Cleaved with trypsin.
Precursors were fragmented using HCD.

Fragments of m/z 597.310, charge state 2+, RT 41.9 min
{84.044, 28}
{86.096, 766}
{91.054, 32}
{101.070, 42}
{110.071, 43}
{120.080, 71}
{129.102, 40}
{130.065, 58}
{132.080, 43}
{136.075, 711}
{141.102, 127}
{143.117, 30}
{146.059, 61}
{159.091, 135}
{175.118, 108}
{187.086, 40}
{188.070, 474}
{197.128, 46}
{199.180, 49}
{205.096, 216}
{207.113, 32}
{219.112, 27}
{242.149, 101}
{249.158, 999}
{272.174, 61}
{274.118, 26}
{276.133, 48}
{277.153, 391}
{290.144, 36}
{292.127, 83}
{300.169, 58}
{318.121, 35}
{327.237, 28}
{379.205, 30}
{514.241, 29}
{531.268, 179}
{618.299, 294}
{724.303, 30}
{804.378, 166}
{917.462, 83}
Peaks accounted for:
* 175.12 = y1
* 531.27 = y4
* 618.30 = y5
* 804.38 = y6
* 917.46 = y7
* 277.15 = b2
* 318.12 = y2-NH3
* 514.24 = y4-NH3
* 249.16 = a2
* 197.13 = int(PV)
* 272.17 = int(IW-CO)
* 274.12 = int(WS)
* 300.17 = int(IW)
* 86.10 = immonium L/I
* 136.08 = immonium Y
* 159.09 = immonium W
Sequence: YIIWSPVC(cam)R
How sure: 0.99
Alternative assignments: none close
Monoisotopic mass: 1192.6063 Da; Share of listed intensity explained: 70%; Bond coverage: 5 of 8; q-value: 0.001; Measured neutral mass: 1192.605 Da; Residues the ladder does not order: Y1-I2, P6-C8